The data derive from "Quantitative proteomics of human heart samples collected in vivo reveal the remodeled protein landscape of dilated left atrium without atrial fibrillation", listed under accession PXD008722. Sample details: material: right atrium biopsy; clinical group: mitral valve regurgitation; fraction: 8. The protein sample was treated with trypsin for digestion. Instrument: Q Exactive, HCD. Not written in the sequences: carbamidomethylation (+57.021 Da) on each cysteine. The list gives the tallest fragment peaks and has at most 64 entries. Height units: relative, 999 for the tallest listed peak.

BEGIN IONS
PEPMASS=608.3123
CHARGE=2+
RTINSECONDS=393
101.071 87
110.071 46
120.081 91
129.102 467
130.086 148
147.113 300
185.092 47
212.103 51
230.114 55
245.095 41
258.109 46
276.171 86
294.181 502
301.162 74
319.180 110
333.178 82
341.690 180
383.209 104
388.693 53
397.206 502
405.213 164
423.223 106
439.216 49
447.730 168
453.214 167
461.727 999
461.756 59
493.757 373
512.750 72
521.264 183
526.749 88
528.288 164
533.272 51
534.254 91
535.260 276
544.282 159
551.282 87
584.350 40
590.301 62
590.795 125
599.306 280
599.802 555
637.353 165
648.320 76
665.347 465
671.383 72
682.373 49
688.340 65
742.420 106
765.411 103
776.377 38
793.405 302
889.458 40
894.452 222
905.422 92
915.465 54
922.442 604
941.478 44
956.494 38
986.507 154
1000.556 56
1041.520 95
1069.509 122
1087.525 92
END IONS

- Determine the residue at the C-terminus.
  Lysine, K.

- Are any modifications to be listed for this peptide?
  No, nothing to report.

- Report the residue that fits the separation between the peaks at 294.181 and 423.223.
  Observed 129.042, residue mass 129.043, matched to glutamate (E).

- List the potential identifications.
  #1 SGRLNHQEFK: fairly high, 90%

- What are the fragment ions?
  147.113  y(1)
294.181  y(2)
423.223  y(3)
551.282  y(4)
688.340  y(5)
915.465  y(7)
301.162  b(3)
528.288  b(5)
665.347  b(6)
333.178  b(6)++
793.405  b(7)
397.206  b(7)++
922.442  b(8)
461.727  b(8)++
1069.509  b(9)
535.260  b(9)++
129.102  y(1)-H2O
130.086  y(1)-NH3
276.171  y(2)-H2O
405.213  y(3)-H2O
533.272  y(4)-H2O
534.254  y(4)-NH3
648.320  b(6)-NH3
776.377  b(7)-NH3
388.693  b(7)-NH3++
905.422  b(8)-NH3
453.214  b(8)-NH3++
526.749  b(9)-NH3++
637.353  a(6)
765.411  a(7)
894.452  a(8)
1041.520  a(9)
599.306  precursor-H2O++
599.802  precursor-NH3++
230.114  int(QE-CO)
258.109  int(QE)
101.071  immonium Q
110.071  immonium H
120.081  immonium F